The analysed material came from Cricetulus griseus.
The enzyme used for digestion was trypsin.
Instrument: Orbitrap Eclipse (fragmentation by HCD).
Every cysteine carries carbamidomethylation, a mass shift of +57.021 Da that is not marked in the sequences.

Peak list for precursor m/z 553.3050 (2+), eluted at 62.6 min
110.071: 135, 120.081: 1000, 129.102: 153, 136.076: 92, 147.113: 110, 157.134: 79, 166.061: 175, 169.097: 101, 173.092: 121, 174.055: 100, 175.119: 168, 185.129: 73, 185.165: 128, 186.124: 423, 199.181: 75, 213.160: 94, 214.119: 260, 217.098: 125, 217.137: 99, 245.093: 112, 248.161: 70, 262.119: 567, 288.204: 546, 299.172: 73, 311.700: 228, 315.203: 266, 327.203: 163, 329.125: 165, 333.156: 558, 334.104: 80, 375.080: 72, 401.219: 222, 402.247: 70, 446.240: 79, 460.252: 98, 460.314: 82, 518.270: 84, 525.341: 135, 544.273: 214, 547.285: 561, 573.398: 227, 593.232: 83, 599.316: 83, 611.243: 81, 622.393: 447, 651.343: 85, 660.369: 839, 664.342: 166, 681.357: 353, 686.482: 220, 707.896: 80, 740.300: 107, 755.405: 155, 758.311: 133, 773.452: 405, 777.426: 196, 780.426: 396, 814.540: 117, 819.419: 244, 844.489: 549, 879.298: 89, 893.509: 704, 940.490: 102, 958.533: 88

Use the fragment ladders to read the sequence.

The precursor, m/z 553.3050 with charge state 2+, has neutral mass 1104.595 Da.

y series, read from the C-terminus, starting from water plus a proton (19.018):
y1 175.119: +156.101 = R
y2 288.204: +113.085 = L/I
y4 460.252: +172.048 = a gap, perhaps D + G
y5 547.285: +87.033 = S
y6 660.369: +113.084 = L/I
y7 773.452: +113.083 = L/I
y8 844.489: +71.037 = A
y9 958.533: +114.044 = N
From the final y ion to the whole peptide (MH+): 147.07 = F

b ions: N-terminus first, starting mass one proton (1.007):
b2 262.119: +261.112 = a gap, perhaps F + N
b3 333.156: +71.037 = A
b4 446.240: +113.084 = L/I

So far the sequence reads FNALLS[gap 172.048]LR, with masses in place of the unread parts. L = Leu or Ile.

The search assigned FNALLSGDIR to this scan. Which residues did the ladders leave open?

GD weighs 172.048, for the gap of 172.048.
The peptide's calculated mass is 1104.593 Da.

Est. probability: 0.99
Assigned peaks: [(175.119, "y(1)"), (288.204, "y(2)"), (460.252, "y(4)"), (547.285, "y(5)"), (660.369, "y(6)"), (773.452, "y(7)"), (844.489, "y(8)"), (958.533, "y(9)"), (262.119, "b(2)"), (333.156, "b(3)"), (446.240, "b(4)"), (245.093, "b(2)-NH3"), (157.134, "int(AL-CO)"), (185.129, "int(AL)"), (299.172, "int(NAL)"), (120.081, "immonium F")]
Probable co-eluting peptide: EHQDTFFEPPLPAK (3+), giving y(1) 147.113, y(3) 315.203, y(5) 525.341, b(5) 611.243, y(6) 622.393, b(6) 758.311